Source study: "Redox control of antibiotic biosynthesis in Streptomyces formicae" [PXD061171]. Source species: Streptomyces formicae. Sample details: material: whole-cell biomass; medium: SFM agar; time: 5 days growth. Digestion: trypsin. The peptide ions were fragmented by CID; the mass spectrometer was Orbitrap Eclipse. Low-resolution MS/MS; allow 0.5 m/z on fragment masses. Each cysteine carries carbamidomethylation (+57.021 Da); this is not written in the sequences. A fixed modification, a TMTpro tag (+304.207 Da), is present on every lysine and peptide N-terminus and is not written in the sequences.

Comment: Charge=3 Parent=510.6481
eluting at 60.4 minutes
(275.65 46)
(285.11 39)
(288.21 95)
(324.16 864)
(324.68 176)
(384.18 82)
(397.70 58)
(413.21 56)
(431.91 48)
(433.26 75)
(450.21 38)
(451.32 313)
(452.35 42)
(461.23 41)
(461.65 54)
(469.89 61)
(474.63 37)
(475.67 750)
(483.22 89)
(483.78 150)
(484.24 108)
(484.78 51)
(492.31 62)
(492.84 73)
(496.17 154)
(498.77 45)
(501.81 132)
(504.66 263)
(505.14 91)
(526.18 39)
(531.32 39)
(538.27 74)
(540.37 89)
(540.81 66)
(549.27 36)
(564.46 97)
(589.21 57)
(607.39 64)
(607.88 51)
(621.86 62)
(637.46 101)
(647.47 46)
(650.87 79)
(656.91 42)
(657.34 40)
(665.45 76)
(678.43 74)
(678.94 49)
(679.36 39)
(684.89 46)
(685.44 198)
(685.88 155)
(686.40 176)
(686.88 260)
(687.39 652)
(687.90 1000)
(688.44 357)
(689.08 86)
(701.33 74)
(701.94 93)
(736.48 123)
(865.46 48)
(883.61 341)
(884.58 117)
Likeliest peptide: RADFATLK
Reliability: 0.99
Other possibilities: n/a
Calculated monoisotopic mass: 1528.9223 Da; Mass error: +0.1 ppm; Explained intensity: 26%; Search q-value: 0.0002; Protein match: Peptidase S8/S53 domain-containing protein (KY5_3092, A0A291Q8I4); Residues: 806-813; Taxon: Streptomyces formicae; Order taken from the database: A2-D3
Fragment ions:
- b3++, 324.16
- y5, 883.61
- y1, 451.32
- b6++, 483.78
- y4, 736.48
- y5 isotope, 884.58
- y2, 564.46
- b7++, 540.37
- y3, 665.45
- b4++, 397.70
- b5, 865.46
- y1 isotope, 452.35
- b1, 461.23